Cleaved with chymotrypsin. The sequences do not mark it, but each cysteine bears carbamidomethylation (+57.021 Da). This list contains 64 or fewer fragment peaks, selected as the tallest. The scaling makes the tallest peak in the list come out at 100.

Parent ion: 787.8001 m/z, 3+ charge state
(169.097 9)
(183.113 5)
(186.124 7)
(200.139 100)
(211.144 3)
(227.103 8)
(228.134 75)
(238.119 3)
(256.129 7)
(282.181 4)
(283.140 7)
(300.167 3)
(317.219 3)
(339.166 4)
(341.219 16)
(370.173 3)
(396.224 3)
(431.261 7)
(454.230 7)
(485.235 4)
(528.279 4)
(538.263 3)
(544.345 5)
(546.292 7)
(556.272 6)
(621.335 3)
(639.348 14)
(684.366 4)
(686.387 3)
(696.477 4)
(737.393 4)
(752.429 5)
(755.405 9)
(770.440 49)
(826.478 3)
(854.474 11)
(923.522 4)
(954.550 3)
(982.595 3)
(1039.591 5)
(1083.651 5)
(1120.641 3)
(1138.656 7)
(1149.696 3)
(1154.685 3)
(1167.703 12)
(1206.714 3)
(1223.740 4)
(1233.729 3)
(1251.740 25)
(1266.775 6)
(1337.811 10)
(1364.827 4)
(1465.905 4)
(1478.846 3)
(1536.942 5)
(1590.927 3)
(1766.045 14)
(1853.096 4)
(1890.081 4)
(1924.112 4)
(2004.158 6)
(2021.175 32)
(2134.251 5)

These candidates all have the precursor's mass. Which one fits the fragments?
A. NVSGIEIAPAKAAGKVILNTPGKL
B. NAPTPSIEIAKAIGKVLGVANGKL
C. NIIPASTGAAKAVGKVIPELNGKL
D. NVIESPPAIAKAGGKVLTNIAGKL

C, NIIPASTGAAKAVGKVIPELNGKL. Matched b and y ion counts: 1 for A, 4 for B, 18 for C and 3 for D.

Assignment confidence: near certain
Peaks accounted for: 317.22 y3 | 431.26 y4 | 544.35 y5 | 770.44 y7 | 982.60 y9 | 1167.70 y11 | 1266.78 y12 | 1337.81 y13 | 1465.91 y14 | 1536.94 y15 | 1766.05 y18 | 1853.10 y19 | 1924.11 y20 | 2021.18 y21 | 2134.25 y22 | 228.13 b2 | 341.22 b3 | 1478.85 b16 | 752.43 y7-H2O | 1149.70 y11-H2O | 2004.16 y21-NH3 | 737.39 b8-NH3 | 200.14 a2 | 169.10 int. PA | 186.12 int. GK | 211.14 int. IP | 227.10 int. PE | 238.12 int. PAS-H2O | 256.13 int. PAS | 282.18 int. IPA | 300.17 int. NGK | 454.23 int. PELN | 485.24 int. PASTGA | 639.35 int. PELNGK